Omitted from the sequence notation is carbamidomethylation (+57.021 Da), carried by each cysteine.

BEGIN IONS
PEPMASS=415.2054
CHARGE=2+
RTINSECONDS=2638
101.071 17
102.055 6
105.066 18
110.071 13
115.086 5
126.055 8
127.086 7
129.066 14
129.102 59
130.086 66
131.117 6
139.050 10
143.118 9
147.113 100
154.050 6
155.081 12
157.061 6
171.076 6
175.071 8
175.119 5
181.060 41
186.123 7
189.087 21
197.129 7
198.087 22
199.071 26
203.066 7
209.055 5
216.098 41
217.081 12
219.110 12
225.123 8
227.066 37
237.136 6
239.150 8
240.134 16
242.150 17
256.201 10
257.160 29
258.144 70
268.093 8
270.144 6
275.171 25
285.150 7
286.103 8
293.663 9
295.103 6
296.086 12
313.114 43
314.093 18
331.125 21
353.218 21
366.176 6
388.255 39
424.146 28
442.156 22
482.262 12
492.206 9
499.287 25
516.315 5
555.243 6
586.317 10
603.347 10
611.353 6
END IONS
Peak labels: 147.113 y1, 275.171 y2, 388.255 y3, 516.315 y4, 603.347 y5, 227.066 b2, 442.156 b4, 555.243 b5, 129.102 y1-H2O, 130.086 y1-NH3, 257.160 y2-H2O, 258.144 y2-NH3, 499.287 y4-NH3, 586.317 y5-NH3, 293.663 y5-NH3++, 209.055 b2-H2O, 296.086 b3-H2O, 424.146 b4-H2O, 199.071 a2, 286.103 a3, 175.071 internal-DS-CO, 198.087 internal-SQ-H2O, 203.066 internal-DS, 216.098 internal-SQ, 242.150 internal-QL, 313.114 internal-DSQ-H2O, 331.125 internal-DSQ, 101.071 imm(Q)
Interpretation: (pyro)-QDSQLQK
Assignment confidence: very strong
Mass error: -1.8 ppm | Bonds covered: 5 of 6 | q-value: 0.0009 | Protein: Zinc-alpha-2-glycoprotein (AZGP1, P25311) | Protein positions: 85-91 | Taxon: Homo sapiens | Order not fixed by the main ion series: Q1-D2

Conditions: The sample was sourced from Homo sapiens. The study evaluates tape stripping of the stratum corneum as a non-invasive way to profile the skin proteome in actinic keratosis. Tape strips from lesional and normal skin of five patients were analysed by label-free LC-MS/MS, each in two technical replicate injections. Conditions of this sample: material: tape-stripped skin stratum corneum; clinical group: actinic keratosis. Protease for the digest: trypsin. Note that the data were acquired on Q Exactive with HCD fragmentation.